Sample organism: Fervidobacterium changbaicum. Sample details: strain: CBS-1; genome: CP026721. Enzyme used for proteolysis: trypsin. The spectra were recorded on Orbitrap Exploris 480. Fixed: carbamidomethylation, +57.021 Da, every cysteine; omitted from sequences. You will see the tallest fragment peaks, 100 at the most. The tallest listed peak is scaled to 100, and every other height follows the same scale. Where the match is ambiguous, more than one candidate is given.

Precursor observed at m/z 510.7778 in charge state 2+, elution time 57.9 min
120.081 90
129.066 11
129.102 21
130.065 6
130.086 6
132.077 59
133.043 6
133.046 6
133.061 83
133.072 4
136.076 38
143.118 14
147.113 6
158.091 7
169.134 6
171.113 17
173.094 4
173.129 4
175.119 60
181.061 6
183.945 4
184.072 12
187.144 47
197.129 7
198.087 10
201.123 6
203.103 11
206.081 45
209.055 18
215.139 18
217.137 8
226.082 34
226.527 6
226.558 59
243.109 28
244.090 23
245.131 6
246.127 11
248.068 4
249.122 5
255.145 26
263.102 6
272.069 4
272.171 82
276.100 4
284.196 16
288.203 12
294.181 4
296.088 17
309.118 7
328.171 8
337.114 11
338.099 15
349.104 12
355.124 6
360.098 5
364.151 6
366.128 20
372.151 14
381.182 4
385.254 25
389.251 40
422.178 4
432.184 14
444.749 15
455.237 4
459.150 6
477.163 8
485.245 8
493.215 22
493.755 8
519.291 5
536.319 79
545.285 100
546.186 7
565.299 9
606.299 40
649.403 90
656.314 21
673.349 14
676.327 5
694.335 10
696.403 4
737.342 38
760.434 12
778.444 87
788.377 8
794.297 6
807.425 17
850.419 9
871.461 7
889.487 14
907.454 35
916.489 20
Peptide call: NQELFTIR
Match confidence: near certain, 99%
Modifications: none
Molecular formula: C45H73N13O14
Theoretical neutral mass: 1019.5400 Da
Mass error: +1.0 ppm
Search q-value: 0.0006
Protein match: FMN-binding protein (CBS1_01475, A0ABX5QQ46)
Protein positions: 40-47
Annotated peaks: 175.119 = y1 +R; 288.203 = y2 +I; 389.251 = y3 +T; 536.319 = y4 +F; 649.403 = y5 +L; 778.444 = y6 +E; 243.109 = b2 +NQ; 372.151 = b3 +E; 158.091 = y1-NH3; 519.291 = y4-NH3; 760.434 = y6-H2O; 444.749 = y7-H2O 2+; 226.082 = b2-NH3; 355.124 = b3-NH3; 120.081 = F immonium